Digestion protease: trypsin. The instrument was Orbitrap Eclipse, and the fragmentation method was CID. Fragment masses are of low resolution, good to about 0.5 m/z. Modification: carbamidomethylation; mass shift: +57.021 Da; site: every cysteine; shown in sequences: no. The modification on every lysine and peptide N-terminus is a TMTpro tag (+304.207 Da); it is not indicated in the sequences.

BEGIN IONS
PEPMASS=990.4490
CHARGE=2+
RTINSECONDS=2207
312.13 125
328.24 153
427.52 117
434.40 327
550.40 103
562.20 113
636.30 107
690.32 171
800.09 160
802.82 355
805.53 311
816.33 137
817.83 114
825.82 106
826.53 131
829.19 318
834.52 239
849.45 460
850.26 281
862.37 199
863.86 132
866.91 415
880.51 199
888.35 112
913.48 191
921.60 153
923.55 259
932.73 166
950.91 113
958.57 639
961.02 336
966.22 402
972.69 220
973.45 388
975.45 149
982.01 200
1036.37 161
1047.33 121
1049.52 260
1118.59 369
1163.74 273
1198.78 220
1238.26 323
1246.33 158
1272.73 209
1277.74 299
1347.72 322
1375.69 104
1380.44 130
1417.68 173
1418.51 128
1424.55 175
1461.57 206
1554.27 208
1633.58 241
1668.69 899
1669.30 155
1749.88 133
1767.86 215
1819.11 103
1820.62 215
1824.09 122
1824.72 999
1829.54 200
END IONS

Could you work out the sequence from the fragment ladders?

The precursor ion at m/z 990.4490 carries charge 2+, so its neutral mass is 1978.883 Da.

Take water plus a proton (19.018) as the start and read the y series from the C-terminus:
y 312.13: +293.11 = perhaps H + R (order unknown)
y 427.52: +115.39 = D
y 1047.33: +619.81 = residues not identified by this step
y 1118.59: +71.26 = A
y 1347.72: +229.13 = perhaps D + N, or Q + T (order unknown)
From the final y ion to the whole peptide (MH+): 632.17 = residues not identified by this step

b ladder as read from the N-terminus, with a proton (1.007) as the base:
b1 434.40: +433.39 = E with the terminal +304.21
b2 562.20: +127.80 = Q
b 690.32: +128.12 = perhaps Q, or A + G (order unknown)
b 862.37: +172.05 = perhaps A + T, or D + G (order unknown)
b 1163.74: +301.37 = perhaps D + W (order unknown)
b 1277.74: +114.00 = N
b 1424.55: +146.81 = F
b 1668.69: +244.14 = perhaps D + E, or F + P, or L/I + M, or M(+15.99) + P (order unknown)
b 1767.86: +99.17 = V
b 1824.72: +56.86 = G
Gap from the last b ion to MH+ - H2O: 137.16 = H

Across the two ladders, b 562.20 to the complement of y 1347.72: 70.98 = A
Across the two ladders, b 690.32 to the complement of y 1347.72: 57.14 = G
Across the two ladders, b 1163.74 to the complement of y 1047.33: 230.17 = perhaps D + D, or E + T, or M + V (order unknown)
Across the two ladders, b 1424.55 to the complement of y 427.52: 128.83 = E

Sequence with mass gaps: EQAG<172.05>A<230.17>NFEDVGH.

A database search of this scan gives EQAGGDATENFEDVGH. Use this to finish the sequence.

Gap 172.05 -> GD (172.048)
Gap 230.17 -> TE (230.090)
Total: 1978.883 Da calculated, 1978.883 Da from the precursor.

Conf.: 99%
Annotated peaks: 312.13 -> y3+, 427.52 -> y4+, 434.40 -> b1+, 562.20 -> b2+, 690.32 -> b4+, 834.52 -> a6+, 862.37 -> b6+, 1047.33 -> y9+, 1118.59 -> y10+, 1163.74 -> b9+, 1272.73 -> y12-H2O+, 1277.74 -> b10+, 1347.72 -> y13+, 1424.55 -> b11+, 1668.69 -> b13+, 1749.88 -> b14-H2O+, 1767.86 -> b14+, 1824.72 -> b15+